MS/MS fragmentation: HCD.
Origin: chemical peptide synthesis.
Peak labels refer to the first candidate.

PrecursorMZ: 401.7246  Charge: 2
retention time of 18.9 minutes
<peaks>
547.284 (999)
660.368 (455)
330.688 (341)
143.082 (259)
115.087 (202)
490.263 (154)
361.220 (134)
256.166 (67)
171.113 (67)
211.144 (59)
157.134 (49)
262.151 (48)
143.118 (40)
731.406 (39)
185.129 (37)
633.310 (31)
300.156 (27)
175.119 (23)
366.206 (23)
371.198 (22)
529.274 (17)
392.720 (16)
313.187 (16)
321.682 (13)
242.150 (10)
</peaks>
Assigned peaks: y5 (547.28); y6 (660.37); y6++ (330.69); b2 (143.08); a2 (115.09); y4 (490.26); y3 (361.22); b3 (256.17); int. LG (171.11); int. AL-CO (157.13); y2 (262.15); int. LG-CO (143.12); y7 (731.41); int. AL (185.13); int. LGE (300.16); y1 (175.12); y7++ (366.21); y5-H2O (529.27); precursor-H2O++ (392.72); b4 (313.19); y6-H2O++ (321.68); int. ALG (242.15)
Best match: AALGEVSR, very strong
Mods: none; Chemical formula: C33H59N11O12; Calculated monoisotopic mass: 801.4345 Da; Bonds covered: 7 of 7